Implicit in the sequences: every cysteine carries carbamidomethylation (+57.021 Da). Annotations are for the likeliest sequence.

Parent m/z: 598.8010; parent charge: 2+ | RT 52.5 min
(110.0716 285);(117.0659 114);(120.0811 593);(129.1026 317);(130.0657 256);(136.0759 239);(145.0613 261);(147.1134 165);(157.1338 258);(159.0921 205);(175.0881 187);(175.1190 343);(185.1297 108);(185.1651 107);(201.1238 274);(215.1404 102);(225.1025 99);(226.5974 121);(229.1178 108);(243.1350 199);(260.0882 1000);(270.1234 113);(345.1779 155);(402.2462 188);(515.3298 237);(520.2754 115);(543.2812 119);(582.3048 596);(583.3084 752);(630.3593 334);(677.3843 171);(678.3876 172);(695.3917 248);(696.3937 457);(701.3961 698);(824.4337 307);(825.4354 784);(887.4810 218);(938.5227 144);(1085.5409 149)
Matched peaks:
m/z 175.1190: y1 +R
m/z 582.3048: y4 +PYF
m/z 695.3917: y5 +L
m/z 824.4337: y6 +E
m/z 145.0613: b2 +SG
m/z 260.0882: b3 +D
m/z 117.0659: a2
m/z 120.0811: F immonium
m/z 136.0759: Y immonium
Sequence: SGDIELPYFR (almost certain, 99%)
Elemental formula: C55H81N13O17
Calculated mass: 1195.5873 Da
Bonds covered: 6 of 9
Neutral mass: 1195.587 Da

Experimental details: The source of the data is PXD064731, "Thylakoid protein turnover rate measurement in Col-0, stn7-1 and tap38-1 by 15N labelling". The sample derives from Arabidopsis thaliana. Recorded for this sample: strain: Col-0; genotype: wild type; treatment: 15N metabolic labelling. The proteins underwent trypsin digestion. For these measurements the instrument was Orbitrap Exploris 240 and fragmentation was done by HCD.